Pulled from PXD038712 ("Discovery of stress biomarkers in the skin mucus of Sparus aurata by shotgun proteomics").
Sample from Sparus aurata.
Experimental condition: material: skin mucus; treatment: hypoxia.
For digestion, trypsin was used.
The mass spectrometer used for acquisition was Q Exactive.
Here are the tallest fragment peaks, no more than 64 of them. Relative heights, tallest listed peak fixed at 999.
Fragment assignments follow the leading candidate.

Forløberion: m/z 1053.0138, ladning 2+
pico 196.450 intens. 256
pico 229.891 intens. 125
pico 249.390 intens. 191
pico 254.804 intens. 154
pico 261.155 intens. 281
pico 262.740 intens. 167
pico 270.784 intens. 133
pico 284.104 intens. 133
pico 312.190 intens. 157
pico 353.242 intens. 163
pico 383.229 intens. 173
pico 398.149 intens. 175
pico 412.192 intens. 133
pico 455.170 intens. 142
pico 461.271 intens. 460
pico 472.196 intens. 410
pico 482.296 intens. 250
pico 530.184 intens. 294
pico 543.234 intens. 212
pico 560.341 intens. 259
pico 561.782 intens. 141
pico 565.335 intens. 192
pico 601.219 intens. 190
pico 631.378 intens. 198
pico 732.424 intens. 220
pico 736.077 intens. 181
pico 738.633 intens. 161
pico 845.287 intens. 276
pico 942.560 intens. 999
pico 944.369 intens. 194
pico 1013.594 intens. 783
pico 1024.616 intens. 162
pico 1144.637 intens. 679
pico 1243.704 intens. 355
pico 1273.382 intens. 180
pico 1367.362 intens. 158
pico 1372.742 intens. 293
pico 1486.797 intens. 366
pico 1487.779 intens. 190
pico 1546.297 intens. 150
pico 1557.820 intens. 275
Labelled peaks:
261.155  y2
461.271  y4
560.341  y5
631.378  y6
732.424  y7
942.560  y9
1013.594  y10
1144.637  y11
1243.704  y12
1372.742  y13
1486.797  y14
1557.820  y15
530.184  b7-18
601.219  b8-18
845.287  b10-17
944.369  b11-17
312.190  int PIT
383.229  int APIT
482.296  int PITAV
Proposed sequence: GGMGGGMANEVMAPITAVTVNK
Conf.: 0.99
Modified residues: none
Calculated monoisotopic mass: 2104.0115 Da
Error: +0.7 ppm
Intensity explained: 63%
Backbone bonds with an ion: 12 of 21
Protein: Keratin, type II cytoskeletal 8-like (LOC115583920, A0A671XHD7)
Position in protein: 118-139
Species: Sparus aurata
Measured neutral mass: 2104.013 Da
Termini: one end was not made by the enzyme
Stretches of unproven order: G1-M7, P14-I15, T19-V20, N21-K22